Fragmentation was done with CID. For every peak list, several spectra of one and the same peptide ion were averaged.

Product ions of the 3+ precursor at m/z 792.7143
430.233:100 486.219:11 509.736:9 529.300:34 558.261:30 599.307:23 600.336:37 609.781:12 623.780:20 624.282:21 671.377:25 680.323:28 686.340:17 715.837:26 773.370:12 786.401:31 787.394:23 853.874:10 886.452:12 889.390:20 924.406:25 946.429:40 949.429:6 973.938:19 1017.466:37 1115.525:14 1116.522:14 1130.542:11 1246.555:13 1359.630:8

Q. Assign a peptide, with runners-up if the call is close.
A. RDDVLSSLNDMLAC(+57.02)DAAVPASR 99%

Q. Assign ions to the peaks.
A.
  430.233 y4
  529.300 y5
  600.336 y6
  671.377 y7
  786.401 y8
  946.429 y9
  1017.466 y10
  1130.542 y11
  889.390 y17++
  486.219 b4
  599.307 b5
  686.340 b6
  773.370 b7
  886.452 b8
  1115.525 b10
  558.261 b10++
  1246.555 b11
  623.780 b11++
  1359.630 b12
  680.323 b12++
  715.837 b13++
  924.406 b17++
  973.938 b18++
  624.282 b11++ isotope
  787.394 y8 isotope
  1116.522 b10 isotope

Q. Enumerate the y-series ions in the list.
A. y4, y5, y6, y7, y8, y9, y10, y11 and y17.

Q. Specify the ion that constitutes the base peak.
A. The peak at m/z 430.233 is the ion y4, which here means the last 4 residues (PASR), charge 1+.

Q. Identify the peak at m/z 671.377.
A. Assignment for m/z 671.377: y7, i.e. the last 7 residues (AAVPASR), charge 1+.